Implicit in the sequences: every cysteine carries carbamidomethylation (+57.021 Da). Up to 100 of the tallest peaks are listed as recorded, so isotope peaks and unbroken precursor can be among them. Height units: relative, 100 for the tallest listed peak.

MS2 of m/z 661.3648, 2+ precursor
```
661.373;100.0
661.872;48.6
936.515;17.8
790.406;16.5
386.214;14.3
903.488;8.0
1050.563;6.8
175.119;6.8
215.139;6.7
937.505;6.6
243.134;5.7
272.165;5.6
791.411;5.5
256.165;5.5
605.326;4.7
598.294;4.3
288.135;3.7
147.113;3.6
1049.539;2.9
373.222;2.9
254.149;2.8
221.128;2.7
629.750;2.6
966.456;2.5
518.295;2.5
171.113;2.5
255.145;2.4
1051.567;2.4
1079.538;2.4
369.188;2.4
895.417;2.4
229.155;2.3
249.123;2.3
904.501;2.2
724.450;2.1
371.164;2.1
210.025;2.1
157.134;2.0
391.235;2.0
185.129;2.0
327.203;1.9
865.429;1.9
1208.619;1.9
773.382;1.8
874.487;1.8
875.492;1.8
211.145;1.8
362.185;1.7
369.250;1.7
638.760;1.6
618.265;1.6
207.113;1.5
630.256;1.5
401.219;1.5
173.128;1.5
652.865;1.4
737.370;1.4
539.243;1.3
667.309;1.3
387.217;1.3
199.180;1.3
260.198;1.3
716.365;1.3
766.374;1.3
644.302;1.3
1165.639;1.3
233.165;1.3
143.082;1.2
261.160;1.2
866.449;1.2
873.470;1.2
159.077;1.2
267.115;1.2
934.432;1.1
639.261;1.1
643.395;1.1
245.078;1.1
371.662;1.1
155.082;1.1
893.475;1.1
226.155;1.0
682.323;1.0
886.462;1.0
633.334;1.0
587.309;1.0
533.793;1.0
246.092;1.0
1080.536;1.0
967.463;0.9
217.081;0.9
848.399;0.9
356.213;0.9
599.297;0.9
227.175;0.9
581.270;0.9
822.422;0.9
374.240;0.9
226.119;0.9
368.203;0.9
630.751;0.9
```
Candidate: AAIIAQRPDNPR
Reliability: strong
Runners-up: none
Modifications: none
Theoretical neutral mass: 1320.7262 Da
Intensity explained: 57%
Backbone bonds with an ion: 7 of 11
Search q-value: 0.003
Neutral mass: 1320.715 Da
Cleavage: one end was not made by the enzyme
Identified fragments: 143.082 = b_2 | 175.119 = y_1 | 255.145 = y_2-17 | 256.165 = b_3 | 368.203 = y_3-18 | 369.188 = y_3-17 | 369.250 = b_4 | 386.214 = y_3 | 387.217 = y_3 M+1 | 533.793 = y_9^2 | 581.270 = y_5-17 | 598.294 = y_5 | 599.297 = y_5 M+1 | 661.373 = parent^2 | 661.872 = parent^2 M+1 | 724.450 = b_7 | 737.370 = y_6-17 | 865.429 = y_7-17 | 936.515 = b_9 | 1049.539 = y_9-17 | 1050.563 = b_10 | 1051.567 = b_10 M+1

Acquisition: The sample originates from Homo sapiens. Experimental condition: strain: HEK293T; material: cells; genotype: overexpression of GFP-USF2; treatment: GFP-Trap pull-down (bait GFP-USF2); extract: GFP-Trap eluate. Digest: trypsin. Fragmentation by HCD; spectra measured on Orbitrap Exploris 240.